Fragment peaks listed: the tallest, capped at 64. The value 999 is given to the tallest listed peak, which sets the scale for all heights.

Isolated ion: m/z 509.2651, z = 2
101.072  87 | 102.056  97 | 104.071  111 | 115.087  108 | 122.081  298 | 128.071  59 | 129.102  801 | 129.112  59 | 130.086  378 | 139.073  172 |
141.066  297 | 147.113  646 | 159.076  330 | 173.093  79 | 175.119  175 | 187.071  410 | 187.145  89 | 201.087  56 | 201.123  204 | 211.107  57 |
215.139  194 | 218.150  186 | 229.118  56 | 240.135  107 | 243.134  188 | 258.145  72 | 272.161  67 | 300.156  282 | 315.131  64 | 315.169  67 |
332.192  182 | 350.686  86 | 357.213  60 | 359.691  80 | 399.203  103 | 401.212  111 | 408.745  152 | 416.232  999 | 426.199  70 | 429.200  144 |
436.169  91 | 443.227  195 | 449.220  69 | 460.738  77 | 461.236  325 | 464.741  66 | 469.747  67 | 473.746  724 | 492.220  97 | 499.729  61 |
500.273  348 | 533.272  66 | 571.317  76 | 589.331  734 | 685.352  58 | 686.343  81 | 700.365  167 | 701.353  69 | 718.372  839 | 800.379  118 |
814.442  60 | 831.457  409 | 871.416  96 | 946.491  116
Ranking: {"ADLEKENAK": "99%"}
Modifications: none | Molecular formula: C42H72N12O17 | Calculated monoisotopic mass: 1016.5138 Da | Precursor mass error: +1.8 ppm | Matched intensity: 78% | Bonds covered: 8 of 8
Peak annotations: 102.056: immonium E, 129.102: y1-H2O, 130.086: y1-NH3, 147.113: y1, 159.076: a2, 187.071: b2, 201.123: y2-NH3, 215.139: int. LE-CO, 218.150: y2, 229.118: int. DL, 240.135: int. EK-H2O, 243.134: int. LE, 258.145: int. EK, 272.161: a3, 300.156: b3, 315.131: int. ENA, 315.169: y3-NH3, 332.192: y3, 350.686: y6-H2O++, 359.691: y6++, 416.232: y7++, 429.200: b4, 443.227: y4-H2O, 461.236: y4, 464.741: y8-H2O++, 473.746: y8++, 500.273: int. LEKE, 571.317: y5-H2O, 589.331: y5, 700.365: y6-H2O, 701.353: y6-NH3, 718.372: y6, 800.379: b7, 831.457: y7, 871.416: b8, 946.491: y8

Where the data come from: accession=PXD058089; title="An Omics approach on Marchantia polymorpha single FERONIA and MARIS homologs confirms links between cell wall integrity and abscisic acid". The sample was prepared from Marchantia polymorpha. Experimental condition: run type: fraction series; material: thallus with rhizoids; pooled conditions: Tak-1, Tak-2, Mpfer-1, Mpmri-1; extract: strong cation exchange fractionation; fraction: SCX fraction 6. Digestion enzyme: trypsin. Precursors were fragmented using HCD; instrument: Q Exactive Plus.